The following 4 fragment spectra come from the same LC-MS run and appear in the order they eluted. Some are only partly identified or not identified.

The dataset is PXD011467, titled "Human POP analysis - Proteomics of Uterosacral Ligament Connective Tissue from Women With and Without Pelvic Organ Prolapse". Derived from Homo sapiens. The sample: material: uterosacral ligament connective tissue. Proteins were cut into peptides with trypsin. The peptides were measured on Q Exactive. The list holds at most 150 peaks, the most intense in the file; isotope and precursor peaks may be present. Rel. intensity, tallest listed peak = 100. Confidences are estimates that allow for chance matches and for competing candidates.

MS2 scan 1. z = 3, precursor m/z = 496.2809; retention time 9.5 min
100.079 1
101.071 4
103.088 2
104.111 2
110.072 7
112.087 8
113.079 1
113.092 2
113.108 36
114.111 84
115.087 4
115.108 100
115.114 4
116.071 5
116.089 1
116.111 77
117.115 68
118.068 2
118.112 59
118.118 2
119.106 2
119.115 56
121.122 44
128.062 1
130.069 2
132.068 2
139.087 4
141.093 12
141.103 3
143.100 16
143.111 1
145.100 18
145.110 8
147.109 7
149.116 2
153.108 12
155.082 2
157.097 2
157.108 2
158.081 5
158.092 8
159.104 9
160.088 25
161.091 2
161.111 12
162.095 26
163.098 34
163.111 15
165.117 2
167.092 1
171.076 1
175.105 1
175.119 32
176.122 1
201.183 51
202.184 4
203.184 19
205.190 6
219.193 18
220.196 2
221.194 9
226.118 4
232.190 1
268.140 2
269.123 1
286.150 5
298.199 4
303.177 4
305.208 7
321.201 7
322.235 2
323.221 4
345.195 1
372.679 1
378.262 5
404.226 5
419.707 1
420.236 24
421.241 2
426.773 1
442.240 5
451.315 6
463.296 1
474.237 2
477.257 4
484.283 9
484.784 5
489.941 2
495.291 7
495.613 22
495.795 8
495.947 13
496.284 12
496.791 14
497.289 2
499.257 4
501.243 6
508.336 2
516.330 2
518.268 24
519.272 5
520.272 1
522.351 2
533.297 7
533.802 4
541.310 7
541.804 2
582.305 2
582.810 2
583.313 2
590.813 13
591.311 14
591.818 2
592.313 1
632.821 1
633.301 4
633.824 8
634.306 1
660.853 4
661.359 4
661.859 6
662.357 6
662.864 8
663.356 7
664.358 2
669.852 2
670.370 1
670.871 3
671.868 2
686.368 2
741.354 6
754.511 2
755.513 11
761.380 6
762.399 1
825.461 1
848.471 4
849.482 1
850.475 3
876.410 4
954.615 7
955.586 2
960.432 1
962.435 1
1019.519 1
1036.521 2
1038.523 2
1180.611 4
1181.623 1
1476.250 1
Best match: (+304.21)-DK(+304.21)DNTQR as its M+2 isotope
Chance of being right: 0.99
Fragment matches: imm(Q) at 101.071, imm(R-NH3) at 112.087, imm(R-NH3) 13C at 113.092, reporter ion at 113.108, reporter ion at 114.111, reporter ion at 115.108, reporter ion at 115.114, reporter ion at 116.111, reporter ion at 117.115, reporter ion at 118.112, reporter ion at 118.118, reporter ion at 119.106, reporter ion at 119.115, reporter ion at 121.122, y1-H2O at 157.108, y1-NH3 at 158.092, y1 at 175.119, y1 13C at 176.122, y2-NH3 at 286.150, y2 at 303.177, y3 at 404.226, b1 at 420.236, b1 13C at 421.241, b2^2 at 426.773, b3^2 at 484.283, b3^2 13C at 484.784, parent-NH3^3 at 489.941, parent^3 at 495.613, parent^3 13C at 495.947, parent^3 13C2 at 496.284, y4-NH3 at 501.243, y4 at 518.268, y4 13C at 519.272, y4 13C2 at 520.272, y6^2 at 533.297, y6^2 13C at 533.802, b4^2 at 541.310, y5 at 633.301, y5 13C at 634.306

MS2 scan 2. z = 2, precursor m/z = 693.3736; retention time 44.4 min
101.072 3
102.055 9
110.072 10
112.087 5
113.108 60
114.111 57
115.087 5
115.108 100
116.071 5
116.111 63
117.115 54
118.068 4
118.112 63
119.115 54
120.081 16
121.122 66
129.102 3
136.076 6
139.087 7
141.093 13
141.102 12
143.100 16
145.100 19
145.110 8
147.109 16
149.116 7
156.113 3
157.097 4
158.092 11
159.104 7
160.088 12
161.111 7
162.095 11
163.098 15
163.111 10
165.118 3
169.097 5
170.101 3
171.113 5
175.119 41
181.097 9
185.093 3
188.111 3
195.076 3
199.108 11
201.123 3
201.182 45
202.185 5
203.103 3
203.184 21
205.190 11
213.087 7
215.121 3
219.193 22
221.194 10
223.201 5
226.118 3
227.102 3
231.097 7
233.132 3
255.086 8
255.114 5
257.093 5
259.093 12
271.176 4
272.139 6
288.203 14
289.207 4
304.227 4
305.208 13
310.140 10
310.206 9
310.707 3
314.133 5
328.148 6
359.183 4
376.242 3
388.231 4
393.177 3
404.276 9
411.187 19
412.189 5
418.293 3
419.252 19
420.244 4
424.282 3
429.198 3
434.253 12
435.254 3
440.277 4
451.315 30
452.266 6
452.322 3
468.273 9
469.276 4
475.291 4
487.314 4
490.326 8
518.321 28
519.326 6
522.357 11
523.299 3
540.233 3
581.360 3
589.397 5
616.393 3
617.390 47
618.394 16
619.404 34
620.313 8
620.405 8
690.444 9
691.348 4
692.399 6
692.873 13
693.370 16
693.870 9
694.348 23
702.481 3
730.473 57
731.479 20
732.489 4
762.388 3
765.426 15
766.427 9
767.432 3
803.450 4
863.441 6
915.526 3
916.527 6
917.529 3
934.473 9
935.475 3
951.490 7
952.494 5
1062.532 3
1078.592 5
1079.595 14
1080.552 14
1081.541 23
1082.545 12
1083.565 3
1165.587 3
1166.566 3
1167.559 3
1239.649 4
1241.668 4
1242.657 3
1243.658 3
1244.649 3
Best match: (+304.21)-EADAATSFLR as its M+1 isotope
Chance of being right: 0.90
Fragment matches: imm(E) at 102.055, imm(R-NH3) at 112.087, reporter ion at 113.108, reporter ion at 114.111, reporter ion at 115.108, reporter ion at 116.111, reporter ion at 117.115, reporter ion at 118.112, reporter ion at 119.115, reporter ion at 121.122, y1-NH3 at 158.092, y1 at 175.119, y2-NH3 at 271.176, y2 at 288.203, y2 13C at 289.207, b1 at 434.253, b1 13C at 435.254, b3 at 620.313, parent^2 at 692.873, parent^2 13C at 693.370, parent^2 13C2 at 693.870, b5 at 762.388, y7 at 765.426, y7 13C at 766.427, y7 13C2 at 767.432, b6 at 863.441, y9 at 951.490, y9 13C at 952.494

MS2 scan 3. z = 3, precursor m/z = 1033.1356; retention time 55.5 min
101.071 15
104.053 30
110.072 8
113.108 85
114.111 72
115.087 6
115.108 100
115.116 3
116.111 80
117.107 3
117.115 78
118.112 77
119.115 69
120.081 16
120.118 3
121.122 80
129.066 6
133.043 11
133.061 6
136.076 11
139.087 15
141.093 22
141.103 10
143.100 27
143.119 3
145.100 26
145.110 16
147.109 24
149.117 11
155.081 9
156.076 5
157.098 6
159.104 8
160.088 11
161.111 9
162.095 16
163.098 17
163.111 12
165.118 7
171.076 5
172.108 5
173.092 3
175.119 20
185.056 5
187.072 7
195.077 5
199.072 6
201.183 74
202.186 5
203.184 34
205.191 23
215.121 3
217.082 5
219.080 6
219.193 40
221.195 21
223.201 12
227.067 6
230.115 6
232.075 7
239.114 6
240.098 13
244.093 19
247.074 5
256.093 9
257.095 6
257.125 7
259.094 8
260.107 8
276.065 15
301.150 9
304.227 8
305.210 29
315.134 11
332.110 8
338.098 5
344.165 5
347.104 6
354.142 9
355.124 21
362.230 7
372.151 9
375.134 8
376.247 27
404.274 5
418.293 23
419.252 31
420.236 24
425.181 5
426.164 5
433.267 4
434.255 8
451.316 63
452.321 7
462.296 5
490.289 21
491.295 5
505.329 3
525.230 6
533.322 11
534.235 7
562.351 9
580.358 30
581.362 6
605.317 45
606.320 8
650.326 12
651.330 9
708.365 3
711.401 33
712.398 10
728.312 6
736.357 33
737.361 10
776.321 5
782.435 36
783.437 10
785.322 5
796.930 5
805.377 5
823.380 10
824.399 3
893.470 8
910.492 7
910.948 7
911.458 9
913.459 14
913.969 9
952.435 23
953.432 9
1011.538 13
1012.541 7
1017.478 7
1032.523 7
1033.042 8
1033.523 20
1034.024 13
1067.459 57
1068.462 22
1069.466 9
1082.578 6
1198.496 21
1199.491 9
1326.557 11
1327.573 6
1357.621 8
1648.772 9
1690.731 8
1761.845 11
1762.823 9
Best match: (+304.21)-NADMSEDMQQDAVDC(+57.02)ATQAMEK(+304.21) as its M+1 isotope
Chance of being right: 0.98
Fragment matches: imm(Q) at 101.071, imm(M) at 104.053, reporter ion at 113.108, reporter ion at 114.111, reporter ion at 115.108, reporter ion at 115.116, reporter ion at 116.111, reporter ion at 117.107, reporter ion at 117.115, reporter ion at 118.112, reporter ion at 119.115, reporter ion at 120.118, reporter ion at 121.122, imm(C(cam)) at 133.043, internal-ATQ at 301.150, whole tag at 305.210, internal-SED at 332.110, internal-QQD at 372.151, internal-DMQ at 375.134, b1 at 419.252, y1 at 451.316, y1 13C at 452.321, a2 at 462.296, b2 at 490.289, b2 13C at 491.295, y2-H2O at 562.351, y2 at 580.358, y2 13C at 581.362, b3 at 605.317, b3 13C at 606.320, a4 at 708.365, y3 at 711.401, y3 13C at 712.398, b4 at 736.357, b4 13C at 737.361, y4 at 782.435, y4 13C at 783.437, b5-H2O at 805.377, b5 at 823.380, y5-NH3 at 893.470, y5 at 910.492, b6 at 952.435, b6 13C at 953.432, y6 at 1011.538, y6 13C at 1012.541, b7 at 1067.459, b7 13C at 1068.462, b7 13C2 at 1069.466, y7 at 1082.578, b8 at 1198.496, b8 13C at 1199.491, b9 at 1326.557, y9 at 1357.621

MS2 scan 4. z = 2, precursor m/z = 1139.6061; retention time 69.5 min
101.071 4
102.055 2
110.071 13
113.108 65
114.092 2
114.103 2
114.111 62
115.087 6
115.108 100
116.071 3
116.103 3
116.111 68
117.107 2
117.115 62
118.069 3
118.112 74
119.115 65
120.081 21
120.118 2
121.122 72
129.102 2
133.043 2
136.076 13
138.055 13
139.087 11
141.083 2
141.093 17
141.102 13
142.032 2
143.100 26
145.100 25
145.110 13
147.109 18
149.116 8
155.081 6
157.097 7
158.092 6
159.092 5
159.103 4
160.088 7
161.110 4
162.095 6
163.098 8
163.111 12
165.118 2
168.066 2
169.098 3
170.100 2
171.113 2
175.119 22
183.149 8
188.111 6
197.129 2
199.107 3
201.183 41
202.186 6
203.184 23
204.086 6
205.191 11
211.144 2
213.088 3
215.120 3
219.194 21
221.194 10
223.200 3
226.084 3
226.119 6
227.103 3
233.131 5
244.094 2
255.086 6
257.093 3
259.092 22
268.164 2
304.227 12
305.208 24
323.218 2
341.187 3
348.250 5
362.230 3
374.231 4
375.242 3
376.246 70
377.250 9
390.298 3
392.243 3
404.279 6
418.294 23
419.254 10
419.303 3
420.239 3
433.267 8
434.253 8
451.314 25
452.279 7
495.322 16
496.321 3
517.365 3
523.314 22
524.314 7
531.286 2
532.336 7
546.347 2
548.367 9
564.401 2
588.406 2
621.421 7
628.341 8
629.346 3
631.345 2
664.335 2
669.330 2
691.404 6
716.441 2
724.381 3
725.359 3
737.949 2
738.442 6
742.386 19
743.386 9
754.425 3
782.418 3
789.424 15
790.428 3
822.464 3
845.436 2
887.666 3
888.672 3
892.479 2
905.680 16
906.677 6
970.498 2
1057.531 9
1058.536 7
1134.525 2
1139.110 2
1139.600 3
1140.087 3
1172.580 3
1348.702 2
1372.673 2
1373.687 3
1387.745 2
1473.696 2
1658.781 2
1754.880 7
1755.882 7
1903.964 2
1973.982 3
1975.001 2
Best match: (+304.21)-AFPALTSLDLSDNPGLGER as its M+1 isotope
Chance of being right: 0.80
Fragment matches: imm(E) at 102.055, reporter ion at 113.108, reporter ion at 114.103, reporter ion at 114.111, reporter ion at 115.108, reporter ion at 116.103, reporter ion at 116.111, reporter ion at 117.107, reporter ion at 117.115, reporter ion at 118.112, reporter ion at 119.115, reporter ion at 120.118, reporter ion at 121.122, y1-NH3 at 158.092, y1 at 175.119, internal-PGL at 268.164, a1 at 348.250, b1 at 376.246, b1 13C at 377.250, a2 at 495.322, a2 13C at 496.321, b2 at 523.314, b2 13C at 524.314, y5 at 531.286, y6 at 628.341, y6 13C at 629.346, b4 at 691.404, y7-H2O at 724.381, y7-NH3 at 725.359, y7 at 742.386, y7 13C at 743.386, y10 at 1057.531, y10 13C at 1058.536, parent^2 at 1139.110, y13 at 1372.673, y13 13C at 1373.687, y14 at 1473.696, y17 at 1754.880, y17 13C at 1755.882